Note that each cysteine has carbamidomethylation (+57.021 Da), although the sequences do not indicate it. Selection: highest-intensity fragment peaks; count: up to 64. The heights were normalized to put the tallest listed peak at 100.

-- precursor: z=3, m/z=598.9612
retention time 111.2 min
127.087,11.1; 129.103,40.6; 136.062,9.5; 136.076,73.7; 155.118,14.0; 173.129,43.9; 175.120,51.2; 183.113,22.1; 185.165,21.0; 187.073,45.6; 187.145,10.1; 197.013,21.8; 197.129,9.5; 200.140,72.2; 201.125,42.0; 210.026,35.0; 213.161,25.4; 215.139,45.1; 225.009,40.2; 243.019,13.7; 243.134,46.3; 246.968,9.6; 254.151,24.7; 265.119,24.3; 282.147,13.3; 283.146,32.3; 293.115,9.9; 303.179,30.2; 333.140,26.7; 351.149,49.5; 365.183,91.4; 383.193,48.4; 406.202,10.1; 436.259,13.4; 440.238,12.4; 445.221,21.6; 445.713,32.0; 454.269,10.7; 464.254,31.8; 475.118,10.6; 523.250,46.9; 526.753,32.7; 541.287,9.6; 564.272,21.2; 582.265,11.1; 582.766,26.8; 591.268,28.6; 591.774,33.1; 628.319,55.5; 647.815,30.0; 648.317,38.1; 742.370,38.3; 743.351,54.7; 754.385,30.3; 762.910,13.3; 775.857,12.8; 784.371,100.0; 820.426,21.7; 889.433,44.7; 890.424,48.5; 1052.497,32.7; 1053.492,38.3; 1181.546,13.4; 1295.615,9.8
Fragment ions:
  175.120 y1 +R
  303.179 y3 +GA
  440.238 y4 +H
  541.287 y5 +T
  628.319 y6 +S
  742.370 y7 +N
  889.433 y8 +F
  445.221 y8^2
  1052.497 y9 +Y
  526.753 y9^2
  1181.546 y10 +E
  591.268 y10^2
  647.815 y11^2 +L
  187.073 b2 +EG
  582.265 y10-H2O^2
  582.766 y10-NH3^2
  282.147 b3-H2O
  383.193 b4-H2O
  406.202 int(LEY)
  136.076 imm(Y)
  591.774 y10^2 isotope
  648.317 y11^2 isotope
  1053.492 y9 isotope
Interpretation: EGLTVLEYFNSTHGAR via the M+1 peak 40%
Neutral mass: 1793.862 Da (M+1 peak)

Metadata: enzyme=trypsin. The mass spectrometer was Q Exactive.